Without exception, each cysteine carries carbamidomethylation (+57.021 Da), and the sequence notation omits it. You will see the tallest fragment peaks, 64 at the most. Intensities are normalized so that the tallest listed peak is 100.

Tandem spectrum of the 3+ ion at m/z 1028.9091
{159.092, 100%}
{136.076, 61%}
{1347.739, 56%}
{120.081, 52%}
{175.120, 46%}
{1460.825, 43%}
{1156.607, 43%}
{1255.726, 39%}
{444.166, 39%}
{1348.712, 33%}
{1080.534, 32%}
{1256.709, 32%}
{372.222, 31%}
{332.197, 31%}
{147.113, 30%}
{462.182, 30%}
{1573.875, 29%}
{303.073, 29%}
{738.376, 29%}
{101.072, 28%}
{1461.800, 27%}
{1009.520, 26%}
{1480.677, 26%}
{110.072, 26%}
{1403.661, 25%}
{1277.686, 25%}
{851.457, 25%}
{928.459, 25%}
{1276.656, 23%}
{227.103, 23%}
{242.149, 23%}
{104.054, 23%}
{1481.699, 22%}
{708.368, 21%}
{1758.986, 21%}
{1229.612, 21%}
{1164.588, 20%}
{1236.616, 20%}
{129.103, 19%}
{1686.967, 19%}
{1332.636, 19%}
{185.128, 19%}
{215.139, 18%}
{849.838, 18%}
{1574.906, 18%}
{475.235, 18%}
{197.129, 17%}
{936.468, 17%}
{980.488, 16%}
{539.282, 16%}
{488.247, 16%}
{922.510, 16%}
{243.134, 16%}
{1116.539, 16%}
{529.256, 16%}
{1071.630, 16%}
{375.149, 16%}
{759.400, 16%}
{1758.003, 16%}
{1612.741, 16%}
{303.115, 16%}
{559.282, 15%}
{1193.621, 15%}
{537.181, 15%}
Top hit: GMWSIGAGALGAAALALLLANTDVFLSKPQK [probable]
Molecular formula: C141H230N36O39S
Calculated mass: 3083.6842 Da
Mass error: +6.9 ppm
Backbone bonds with an ion: 10 of 30
Measured neutral mass: 3083.705 Da
Fragment ions: 147.113 y1, 372.222 y3, 1347.739 y12, 1460.825 y13, 1573.875 y14, 1686.967 y15, 1758.003 y16, 1255.726 y26++, 375.149 b3, 462.182 b4, 129.103 y1-H2O, 242.149 y4-NH3++, 444.166 b4-H2O, 1348.712 b28-NH3++, 101.072 immonium Q, 104.054 immonium M, 120.081 immonium F, 159.092 immonium W

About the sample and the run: Sample: Homo sapiens. Recorded for this sample: material: brain tissue; clinical group: idiopathic Parkinson's disease. The peptides come from proteins digested with trypsin. Instrument used: Q Exactive HF. Fragmentation used: HCD.